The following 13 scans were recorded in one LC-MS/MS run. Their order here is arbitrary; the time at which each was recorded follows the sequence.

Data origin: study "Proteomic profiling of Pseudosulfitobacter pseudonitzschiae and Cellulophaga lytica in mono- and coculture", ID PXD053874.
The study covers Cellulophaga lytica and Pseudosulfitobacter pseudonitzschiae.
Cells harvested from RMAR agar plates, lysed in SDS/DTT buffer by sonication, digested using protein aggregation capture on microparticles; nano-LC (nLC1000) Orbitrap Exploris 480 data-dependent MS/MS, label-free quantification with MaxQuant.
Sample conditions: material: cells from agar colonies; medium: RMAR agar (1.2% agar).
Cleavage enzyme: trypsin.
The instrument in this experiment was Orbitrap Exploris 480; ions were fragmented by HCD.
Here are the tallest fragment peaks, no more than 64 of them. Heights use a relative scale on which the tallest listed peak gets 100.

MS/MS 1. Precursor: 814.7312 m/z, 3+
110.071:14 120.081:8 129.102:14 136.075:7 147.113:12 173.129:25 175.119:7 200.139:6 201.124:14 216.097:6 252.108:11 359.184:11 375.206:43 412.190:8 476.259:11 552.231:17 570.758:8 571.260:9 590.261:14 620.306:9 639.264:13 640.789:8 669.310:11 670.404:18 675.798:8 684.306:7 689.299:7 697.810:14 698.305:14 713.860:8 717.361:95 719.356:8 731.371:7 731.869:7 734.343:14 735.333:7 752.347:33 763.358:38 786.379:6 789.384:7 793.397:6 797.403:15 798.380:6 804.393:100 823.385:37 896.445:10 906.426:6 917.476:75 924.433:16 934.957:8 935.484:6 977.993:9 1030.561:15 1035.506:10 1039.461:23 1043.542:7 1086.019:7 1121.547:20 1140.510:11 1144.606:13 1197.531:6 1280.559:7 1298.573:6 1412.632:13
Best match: HNNWSLATDTGTNLLSPGSTPMK [confident]
Labelled peaks: 147.113 = y1; 375.206 = y3; 476.259 = y4; 620.306 = y6; 717.361 = y7; 359.184 = y7²⁺; 804.393 = y8; 917.476 = y9; 1030.561 = y10; 1144.606 = y11; 252.108 = b2; 552.231 = b4; 639.264 = b5; 752.347 = b6; 823.385 = b7; 924.433 = b8; 1039.461 = b9; 1140.510 = b10; 570.758 = b10²⁺; 1197.531 = b11; 1298.573 = b12; 1412.632 = b13; 763.358 = b14²⁺; 129.102 = y1-H2O; 786.379 = y8-H2O; 734.343 = b6-H2O; 906.426 = b8-H2O; 590.261 = b11-H2O²⁺; 1280.559 = b12-H2O; 640.789 = b12-H2O²⁺; 697.810 = b13-H2O²⁺; 698.305 = b13-NH3²⁺; 173.129 = int. SL-CO; 201.124 = int. SL; 216.097 = int. TN; 110.071 = imm H; 571.260 = b10²⁺ iso1
tR = 31.9 min

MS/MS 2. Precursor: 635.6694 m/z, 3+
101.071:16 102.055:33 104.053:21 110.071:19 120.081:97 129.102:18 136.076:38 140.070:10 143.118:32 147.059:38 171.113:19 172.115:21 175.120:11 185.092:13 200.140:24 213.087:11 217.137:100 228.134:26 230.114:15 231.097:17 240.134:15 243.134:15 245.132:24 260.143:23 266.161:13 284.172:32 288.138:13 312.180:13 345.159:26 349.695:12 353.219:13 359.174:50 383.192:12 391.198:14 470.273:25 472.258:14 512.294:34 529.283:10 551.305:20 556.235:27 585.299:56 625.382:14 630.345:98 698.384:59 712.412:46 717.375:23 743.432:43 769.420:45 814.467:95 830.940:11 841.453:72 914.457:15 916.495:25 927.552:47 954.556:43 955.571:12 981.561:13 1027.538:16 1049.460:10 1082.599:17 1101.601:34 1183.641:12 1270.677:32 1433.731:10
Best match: MINLYSTQIESISIHR [confident]
Labelled peaks: 175.120 = y1; 312.180 = y2; 512.294 = y4; 625.382 = y5; 712.412 = y6; 841.453 = y7; 1082.599 = y9; 1183.641 = y10; 1270.677 = y11; 1433.731 = y12; 717.375 = y12²⁺; 830.940 = y14²⁺; 245.132 = b2; 359.174 = b3; 472.258 = b4; 217.137 = a2; 391.198 = int. NLY; 101.071 = imm Q; 102.055 = imm E; 104.053 = imm M; 110.071 = imm H; 136.076 = imm Y
Apparently also in the isolation window: QTTENPWDKYETEFALDSVHK, 4+, precursor 635.30. Ions: 230.114 = b2; 284.172 = y2; 470.273 = y4; 585.299 = y5; 698.384 = y6; 769.420 = y7; 916.495 = y8
tR = 33.6 min

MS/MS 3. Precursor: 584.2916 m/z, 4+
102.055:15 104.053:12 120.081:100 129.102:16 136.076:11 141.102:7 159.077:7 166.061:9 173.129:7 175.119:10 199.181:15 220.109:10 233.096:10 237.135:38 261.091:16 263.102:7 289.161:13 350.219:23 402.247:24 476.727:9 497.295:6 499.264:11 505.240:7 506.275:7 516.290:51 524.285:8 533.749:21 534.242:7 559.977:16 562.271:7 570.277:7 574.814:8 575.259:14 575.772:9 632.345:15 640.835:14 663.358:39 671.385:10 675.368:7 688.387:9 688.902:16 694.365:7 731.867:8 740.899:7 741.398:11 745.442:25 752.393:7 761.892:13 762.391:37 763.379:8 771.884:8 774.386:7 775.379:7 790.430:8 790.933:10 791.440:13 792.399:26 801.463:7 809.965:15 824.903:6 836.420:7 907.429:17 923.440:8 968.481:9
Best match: VHISSIDKNATNFDEFNLNR [confident]
Labelled peaks: 175.119 = y1; 289.161 = y2; 402.247 = y3; 516.290 = y4; 663.358 = y5; 792.399 = y6; 907.429 = y7; 237.135 = b2; 350.219 = b3; 524.285 = b5; 752.393 = b7; 640.835 = b12²⁺; 771.884 = b14²⁺; 499.264 = y4-NH3; 774.386 = y6-H2O; 775.379 = y6-NH3; 575.772 = y9-H2O²⁺; 506.275 = b5-H2O; 574.814 = b11-H2O²⁺; 763.379 = b14-NH3²⁺; 263.102 = int. FD; 102.055 = imm E; 120.081 = imm F
tR = 28.2 min

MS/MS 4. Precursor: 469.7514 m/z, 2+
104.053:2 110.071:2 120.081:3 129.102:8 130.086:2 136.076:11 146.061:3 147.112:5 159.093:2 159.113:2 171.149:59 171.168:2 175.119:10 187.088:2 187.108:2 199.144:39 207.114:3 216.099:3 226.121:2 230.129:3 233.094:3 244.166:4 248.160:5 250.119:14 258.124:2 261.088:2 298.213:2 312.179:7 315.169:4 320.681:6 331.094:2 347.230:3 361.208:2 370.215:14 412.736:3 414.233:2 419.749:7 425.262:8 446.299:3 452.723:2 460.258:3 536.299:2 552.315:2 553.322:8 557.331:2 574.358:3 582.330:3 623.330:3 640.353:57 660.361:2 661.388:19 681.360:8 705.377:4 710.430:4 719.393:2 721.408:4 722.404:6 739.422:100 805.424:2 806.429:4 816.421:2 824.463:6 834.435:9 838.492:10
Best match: NYSQVVTK [confident]
Labelled peaks: 147.112 = y1; 248.160 = y2; 347.230 = y3; 446.299 = y4; 574.358 = y5; 661.388 = y6; 824.463 = y7; 412.736 = y7²⁺; 129.102 = y1-H2O; 130.086 = y1-NH3; 557.331 = y5-NH3; 806.429 = y7-H2O; 261.088 = b2-NH3; 250.119 = a2; 136.076 = imm Y
Apparently also in the isolation window: VVVSQLHR, 2+, precursor 469.28. Ions: 175.119 = y1; 199.144 = b2; 298.213 = b3; 312.179 = y2; 425.262 = y3; 553.322 = y4; 640.353 = y5; 739.422 = y6; 838.492 = y7
tR = 11.9 min

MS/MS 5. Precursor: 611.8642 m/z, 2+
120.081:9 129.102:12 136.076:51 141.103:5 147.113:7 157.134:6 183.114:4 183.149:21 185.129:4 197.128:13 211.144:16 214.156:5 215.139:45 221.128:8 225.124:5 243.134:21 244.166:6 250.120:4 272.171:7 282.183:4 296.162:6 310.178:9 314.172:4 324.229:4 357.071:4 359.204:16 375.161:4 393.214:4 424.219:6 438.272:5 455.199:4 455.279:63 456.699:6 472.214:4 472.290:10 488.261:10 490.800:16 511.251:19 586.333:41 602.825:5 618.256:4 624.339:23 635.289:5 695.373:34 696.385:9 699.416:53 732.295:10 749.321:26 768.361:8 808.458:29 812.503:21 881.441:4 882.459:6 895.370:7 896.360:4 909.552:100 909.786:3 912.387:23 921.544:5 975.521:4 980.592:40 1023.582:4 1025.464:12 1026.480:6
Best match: EIAPLLNISPR [confident]
Labelled peaks: 272.171 = y2; 359.204 = y3; 472.290 = y4; 586.333 = y5; 699.416 = y6; 812.503 = y7; 909.552 = y8; 455.279 = y8²⁺; 980.592 = y9; 490.800 = y9²⁺; 243.134 = b2; 314.172 = b3; 225.124 = b2-H2O; 296.162 = b3-H2O; 393.214 = b4-H2O; 215.139 = a2; 157.134 = int. IA-CO; 183.149 = int. PL-CO; 185.129 = int. IA; 211.144 = int. PL; 282.183 = int. IAP; 324.229 = int. PLL; 438.272 = int. PLLN
tR = 34.2 min

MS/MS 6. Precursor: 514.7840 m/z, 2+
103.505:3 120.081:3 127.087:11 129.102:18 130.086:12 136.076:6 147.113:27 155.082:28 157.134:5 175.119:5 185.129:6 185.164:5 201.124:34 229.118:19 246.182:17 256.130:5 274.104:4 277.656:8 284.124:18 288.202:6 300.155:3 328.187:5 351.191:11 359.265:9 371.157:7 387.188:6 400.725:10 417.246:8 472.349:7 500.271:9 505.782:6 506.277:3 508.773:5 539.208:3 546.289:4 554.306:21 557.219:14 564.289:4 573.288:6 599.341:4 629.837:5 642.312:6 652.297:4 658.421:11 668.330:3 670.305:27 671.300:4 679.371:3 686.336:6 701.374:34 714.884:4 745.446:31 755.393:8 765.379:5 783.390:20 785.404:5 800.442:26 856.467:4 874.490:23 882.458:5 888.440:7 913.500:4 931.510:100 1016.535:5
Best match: DIVFHEIR [probable]
Labelled peaks: 175.119 = y1; 288.202 = y2; 417.246 = y3; 554.306 = y4; 277.656 = y4²⁺; 701.374 = y5; 351.191 = y5²⁺; 800.442 = y6; 400.725 = y6²⁺; 229.118 = b2; 328.187 = b3; 201.124 = a2; 120.081 = imm F
tR = 24.7 min

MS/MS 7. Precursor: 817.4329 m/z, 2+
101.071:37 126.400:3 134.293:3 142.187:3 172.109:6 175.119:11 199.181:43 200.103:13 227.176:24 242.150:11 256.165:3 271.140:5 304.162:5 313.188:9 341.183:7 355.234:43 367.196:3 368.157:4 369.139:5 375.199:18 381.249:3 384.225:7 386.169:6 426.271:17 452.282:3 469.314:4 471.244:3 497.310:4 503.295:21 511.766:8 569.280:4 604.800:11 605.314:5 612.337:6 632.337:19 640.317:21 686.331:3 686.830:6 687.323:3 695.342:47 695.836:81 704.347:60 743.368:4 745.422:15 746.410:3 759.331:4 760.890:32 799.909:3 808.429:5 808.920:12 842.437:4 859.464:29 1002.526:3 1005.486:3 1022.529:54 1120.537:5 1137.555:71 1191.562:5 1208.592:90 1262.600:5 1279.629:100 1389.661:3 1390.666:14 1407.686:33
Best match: LLQAADYNLEKAER [confident]
Labelled peaks: 175.119 = y1; 304.162 = y2; 375.199 = y3; 503.295 = y4; 632.337 = y5; 745.422 = y6; 859.464 = y7; 1022.529 = y8; 511.766 = y8²⁺; 1137.555 = y9; 569.280 = y9²⁺; 1208.592 = y10; 604.800 = y10²⁺; 1279.629 = y11; 640.317 = y11²⁺; 1407.686 = y12; 704.347 = y12²⁺; 760.890 = y13²⁺; 227.176 = b2; 355.234 = b3; 426.271 = b4; 497.310 = b5; 612.337 = b6; 1002.526 = b9; 842.437 = y7-NH3; 1120.537 = y9-NH3; 1191.562 = y10-NH3; 1262.600 = y11-NH3; 1390.666 = y12-NH3; 695.342 = y12-H2O²⁺; 695.836 = y12-NH3²⁺; 199.181 = a2; 469.314 = a5; 808.429 = parent-H2O²⁺; 808.920 = parent-NH3²⁺; 172.109 = int. QA-CO; 200.103 = int. QA; 242.150 = int. LQ; 271.140 = int. QAA; 313.188 = int. LQA; 384.225 = int. LQAA; 386.169 = int. QAAD; 101.071 = imm Q
tR = 23.5 min

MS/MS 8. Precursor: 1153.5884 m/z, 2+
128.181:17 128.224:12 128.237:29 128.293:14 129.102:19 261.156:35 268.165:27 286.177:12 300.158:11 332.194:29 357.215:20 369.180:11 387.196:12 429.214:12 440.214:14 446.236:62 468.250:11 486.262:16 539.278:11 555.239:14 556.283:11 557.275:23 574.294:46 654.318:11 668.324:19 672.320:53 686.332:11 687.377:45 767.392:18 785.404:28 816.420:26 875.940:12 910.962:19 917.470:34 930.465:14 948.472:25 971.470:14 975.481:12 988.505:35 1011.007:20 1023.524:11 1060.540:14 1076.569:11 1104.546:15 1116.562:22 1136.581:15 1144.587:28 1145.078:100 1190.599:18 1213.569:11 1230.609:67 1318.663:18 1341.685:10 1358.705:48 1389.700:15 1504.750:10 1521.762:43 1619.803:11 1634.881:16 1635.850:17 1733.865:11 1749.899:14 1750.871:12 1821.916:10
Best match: VSVAEADLYKNQATELQNANK [confident]
Labelled peaks: 261.156 = y2; 332.194 = y3; 446.236 = y4; 574.294 = y5; 687.377 = y6; 816.420 = y7; 917.470 = y8; 988.505 = y9; 1116.562 = y10; 1230.609 = y11; 1358.705 = y12; 1521.762 = y13; 1749.899 = y15; 910.962 = y16²⁺; 975.481 = y17²⁺; 1011.007 = y18²⁺; 1060.540 = y19²⁺; 286.177 = b3; 357.215 = b4; 486.262 = b5; 672.320 = b7; 785.404 = b8; 948.472 = b9; 1076.569 = b10; 1190.599 = b11; 1318.663 = b12; 1389.700 = b13; 1619.803 = b15; 1023.524 = b19²⁺; 129.102 = y1-H2O; 429.214 = y4-NH3; 557.275 = y5-NH3; 971.470 = y9-NH3; 1213.569 = y11-NH3; 1341.685 = y12-NH3; 1504.750 = y13-NH3; 268.165 = b3-H2O; 468.250 = b5-H2O; 539.278 = b6-H2O; 654.318 = b7-H2O; 767.392 = b8-H2O; 930.465 = b9-H2O; 1144.587 = parent-H2O²⁺; 1145.078 = parent-NH3²⁺; 300.158 = int. VAE
tR = 25.2 min

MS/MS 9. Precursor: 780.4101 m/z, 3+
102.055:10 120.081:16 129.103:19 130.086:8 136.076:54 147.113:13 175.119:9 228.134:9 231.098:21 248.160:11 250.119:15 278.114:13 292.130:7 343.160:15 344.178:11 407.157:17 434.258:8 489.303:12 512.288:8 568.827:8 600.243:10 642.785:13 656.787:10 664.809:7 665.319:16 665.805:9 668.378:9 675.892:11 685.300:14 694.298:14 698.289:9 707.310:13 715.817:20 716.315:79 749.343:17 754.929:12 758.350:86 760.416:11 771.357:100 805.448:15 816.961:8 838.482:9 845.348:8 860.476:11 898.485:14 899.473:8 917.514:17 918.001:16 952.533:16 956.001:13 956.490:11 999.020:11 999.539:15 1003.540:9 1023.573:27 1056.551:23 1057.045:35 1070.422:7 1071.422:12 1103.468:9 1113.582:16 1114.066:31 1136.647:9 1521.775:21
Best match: INDYNSLTSSIKNNDILSSLK [confident]
Labelled peaks: 147.113 = y1; 434.258 = y4; 1003.540 = y9; 760.416 = y14²⁺; 816.961 = y15²⁺; 860.476 = y16²⁺; 917.514 = y17²⁺; 999.020 = y18²⁺; 1056.551 = y19²⁺; 1113.582 = y20²⁺; 228.134 = b2; 343.160 = b3; 707.310 = b6; 129.103 = y1-H2O; 130.086 = y1-NH3; 136.076 = imm Y; 1057.045 = y19²⁺ iso1
tR = 35.9 min

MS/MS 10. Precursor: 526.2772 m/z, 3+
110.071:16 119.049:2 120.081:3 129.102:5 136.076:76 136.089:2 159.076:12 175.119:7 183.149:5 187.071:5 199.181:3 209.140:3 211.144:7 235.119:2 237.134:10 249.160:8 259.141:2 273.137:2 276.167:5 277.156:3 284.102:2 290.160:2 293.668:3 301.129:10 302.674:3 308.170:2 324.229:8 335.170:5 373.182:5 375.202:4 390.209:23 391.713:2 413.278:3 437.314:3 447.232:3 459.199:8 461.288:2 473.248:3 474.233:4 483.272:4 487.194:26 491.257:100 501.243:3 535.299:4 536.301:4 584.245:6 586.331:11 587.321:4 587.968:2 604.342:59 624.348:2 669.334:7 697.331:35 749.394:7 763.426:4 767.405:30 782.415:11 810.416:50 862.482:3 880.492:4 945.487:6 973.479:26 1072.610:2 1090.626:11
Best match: DAYHPLLYLTNTR [confident]
Labelled peaks: 175.119 = y1; 276.167 = y2; 390.209 = y3; 491.257 = y4; 604.342 = y5; 302.674 = y5²⁺; 767.405 = y6; 880.492 = y7; 1090.626 = y9; 187.071 = b2; 487.194 = b4; 584.245 = b5; 697.331 = b6; 810.416 = b7; 973.479 = b8; 259.141 = y2-NH3; 373.182 = y3-NH3; 473.248 = y4-H2O; 474.233 = y4-NH3; 586.331 = y5-H2O; 293.668 = y5-H2O²⁺; 749.394 = y6-H2O; 375.202 = y6-H2O²⁺; 862.482 = y7-H2O; 1072.610 = y9-H2O; 159.076 = a2; 459.199 = a4; 669.334 = a6; 782.415 = a7; 945.487 = a8; 183.149 = int. PL-CO; 211.144 = int. PL; 235.119 = int. HP; 249.160 = int. LY-CO; 277.156 = int. LY; 301.129 = int. YH; 324.229 = int. PLL; 461.288 = int. HPLL; 110.071 = imm H; 136.076 = imm Y
tR = 32.6 min

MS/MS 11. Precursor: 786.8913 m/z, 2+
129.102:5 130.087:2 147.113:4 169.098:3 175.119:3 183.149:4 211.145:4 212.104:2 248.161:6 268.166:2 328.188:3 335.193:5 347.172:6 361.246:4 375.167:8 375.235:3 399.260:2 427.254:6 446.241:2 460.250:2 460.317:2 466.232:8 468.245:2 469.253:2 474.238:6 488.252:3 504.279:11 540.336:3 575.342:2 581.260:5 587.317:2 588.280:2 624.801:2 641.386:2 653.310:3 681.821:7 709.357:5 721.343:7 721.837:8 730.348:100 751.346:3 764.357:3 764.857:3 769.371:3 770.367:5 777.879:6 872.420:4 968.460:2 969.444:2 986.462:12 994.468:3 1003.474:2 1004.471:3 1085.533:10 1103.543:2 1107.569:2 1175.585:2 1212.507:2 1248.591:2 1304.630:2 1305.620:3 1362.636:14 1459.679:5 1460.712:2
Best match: IPGGYVNYKDMSTK [confident]
Labelled peaks: 147.113 = y1; 248.161 = y2; 335.193 = y3; 466.232 = y4; 581.260 = y5; 709.357 = y6; 872.420 = y7; 986.462 = y8; 1085.533 = y9; 1248.591 = y10; 624.801 = y10²⁺; 1305.620 = y11; 653.310 = y11²⁺; 1362.636 = y12; 681.821 = y12²⁺; 1459.679 = y13; 730.348 = y13²⁺; 211.145 = b2; 268.166 = b3; 488.252 = b5; 587.317 = b6; 129.102 = y1-H2O; 130.087 = y1-NH3; 968.460 = y8-H2O; 969.444 = y8-NH3; 721.343 = y13-H2O²⁺; 721.837 = y13-NH3²⁺; 183.149 = a2; 777.879 = parent-H2O²⁺; 212.104 = int. PGG; 375.167 = int. KDM; 474.238 = int. PGGYV; 588.280 = int. PGGYVN
tR = 21.3 min

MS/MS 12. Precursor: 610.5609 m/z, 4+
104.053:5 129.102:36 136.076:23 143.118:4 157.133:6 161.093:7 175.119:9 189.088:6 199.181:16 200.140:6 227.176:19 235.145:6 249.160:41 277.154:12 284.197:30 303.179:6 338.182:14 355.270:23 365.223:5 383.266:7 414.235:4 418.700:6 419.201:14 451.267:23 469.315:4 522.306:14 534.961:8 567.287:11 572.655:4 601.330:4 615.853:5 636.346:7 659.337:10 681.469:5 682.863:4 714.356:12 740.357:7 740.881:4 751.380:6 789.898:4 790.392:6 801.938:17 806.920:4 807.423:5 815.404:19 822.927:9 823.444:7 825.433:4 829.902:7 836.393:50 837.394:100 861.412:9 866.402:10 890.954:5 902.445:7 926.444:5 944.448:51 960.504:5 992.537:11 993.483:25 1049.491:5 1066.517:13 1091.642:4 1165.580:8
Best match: TSDNKIMAVDAKVSIDDNALYR [confident]
Labelled peaks: 175.119 = y1; 338.182 = y2; 451.267 = y3; 522.306 = y4; 636.346 = y5; 751.380 = y6; 866.402 = y7; 1066.517 = y9; 1165.580 = y10; 682.863 = y12²⁺; 789.898 = y14²⁺; 825.433 = y15²⁺; 890.954 = y16²⁺; 189.088 = b2; 659.337 = b6; 861.412 = b8; 902.445 = b17²⁺; 1049.491 = y9-NH3; 161.093 = a2; 414.235 = int. VDAK; 104.053 = imm M; 136.076 = imm Y
Apparently also in the isolation window: ILGVPSYADAGR, 2+, precursor 609.83. Ions: 227.176 = b2; 284.197 = b3; 303.179 = y3; 383.266 = b4; 836.393 = y8
tR = 27.9 min

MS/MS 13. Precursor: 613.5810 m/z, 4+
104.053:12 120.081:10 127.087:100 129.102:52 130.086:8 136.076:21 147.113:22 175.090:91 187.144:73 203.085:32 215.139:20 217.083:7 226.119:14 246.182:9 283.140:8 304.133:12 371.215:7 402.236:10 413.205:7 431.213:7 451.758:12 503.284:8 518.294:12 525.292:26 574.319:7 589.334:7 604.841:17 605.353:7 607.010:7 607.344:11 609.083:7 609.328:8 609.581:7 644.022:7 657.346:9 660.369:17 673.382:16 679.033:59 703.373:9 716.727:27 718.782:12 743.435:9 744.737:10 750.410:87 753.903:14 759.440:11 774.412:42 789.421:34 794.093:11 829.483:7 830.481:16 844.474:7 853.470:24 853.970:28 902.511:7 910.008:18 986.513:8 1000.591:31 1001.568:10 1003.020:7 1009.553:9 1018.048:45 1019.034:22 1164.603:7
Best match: AMTISEIKATIQDFKNAASNAVK [confident]
Labelled peaks: 147.113 = y1; 246.182 = y2; 518.294 = y5; 589.334 = y6; 660.369 = y7; 774.412 = y8; 902.511 = y9; 451.758 = y9²⁺; 525.292 = y10²⁺; 1164.603 = y11; 703.373 = y13²⁺; 753.903 = y14²⁺; 789.421 = y15²⁺; 853.470 = y16²⁺; 910.008 = y17²⁺; 607.010 = y17³⁺; 1018.048 = y19²⁺; 679.033 = y19³⁺; 716.727 = y20³⁺; 750.410 = y21³⁺; 794.093 = y22³⁺; 203.085 = b2; 304.133 = b3; 129.102 = y1-H2O; 130.086 = y1-NH3; 175.090 = a2; 609.083 = parent-H2O⁴⁺; 609.328 = parent-NH3⁴⁺; 187.144 = int. TI-CO; 215.139 = int. TI; 217.083 = int. SE; 431.213 = int. TISE; 104.053 = imm M; 120.081 = imm F; 607.344 = y17³⁺ iso1; 609.581 = parent-NH3⁴⁺ iso1; 853.970 = y16²⁺ iso1
tR = 44.1 min